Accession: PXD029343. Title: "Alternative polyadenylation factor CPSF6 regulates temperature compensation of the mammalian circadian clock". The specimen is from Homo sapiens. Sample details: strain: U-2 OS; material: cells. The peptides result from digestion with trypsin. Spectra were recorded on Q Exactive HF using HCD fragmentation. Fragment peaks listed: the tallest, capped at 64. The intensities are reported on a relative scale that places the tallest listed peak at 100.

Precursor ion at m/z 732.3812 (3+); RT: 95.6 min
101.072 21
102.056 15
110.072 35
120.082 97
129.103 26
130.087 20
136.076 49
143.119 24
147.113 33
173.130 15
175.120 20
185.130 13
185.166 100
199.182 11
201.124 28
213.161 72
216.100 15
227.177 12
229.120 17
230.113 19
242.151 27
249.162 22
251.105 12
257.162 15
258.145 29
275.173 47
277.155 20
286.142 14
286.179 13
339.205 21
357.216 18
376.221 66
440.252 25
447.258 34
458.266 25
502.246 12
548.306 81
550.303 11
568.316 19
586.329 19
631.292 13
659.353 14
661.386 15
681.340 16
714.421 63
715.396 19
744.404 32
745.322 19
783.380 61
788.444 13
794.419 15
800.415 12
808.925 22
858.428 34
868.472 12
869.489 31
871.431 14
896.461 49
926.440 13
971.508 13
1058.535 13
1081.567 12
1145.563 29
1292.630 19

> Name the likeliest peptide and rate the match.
{"VLLQNTSFFSSLLNEM[Oxidation]AHK": 0.99}

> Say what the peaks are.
{"101.072": "imm. Q", "102.056": "imm. E", "110.072": "imm. H", "120.082": "imm. F", "129.103": "y1-H2O+", "130.087": "y1-NH3+", "147.113": "y1+", "185.166": "a2+", "213.161": "b2+", "502.246": "y4+", "631.292": "y5+", "681.340": "y6-CH4SO+", "745.322": "y6+", "794.419": "y7-CH4SO+", "858.428": "y7+", "871.431": "y15++", "926.440": "y16-H2O++", "971.508": "y8+", "1058.535": "y9+", "1081.567": "y10-CH4SO+", "1145.563": "y10+", "1292.630": "y11+"}

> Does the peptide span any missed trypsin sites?
Zero.

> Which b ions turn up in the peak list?
b2.

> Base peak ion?
The signal at m/z 185.166 corresponds to a2+, namely the first 2 residues (VL), charge 1+, minus CO.

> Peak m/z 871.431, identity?
The ion at m/z 871.431 is y15++, corresponding to the last 15 residues (NTSFFSSLLNEMAHK), charge 2+.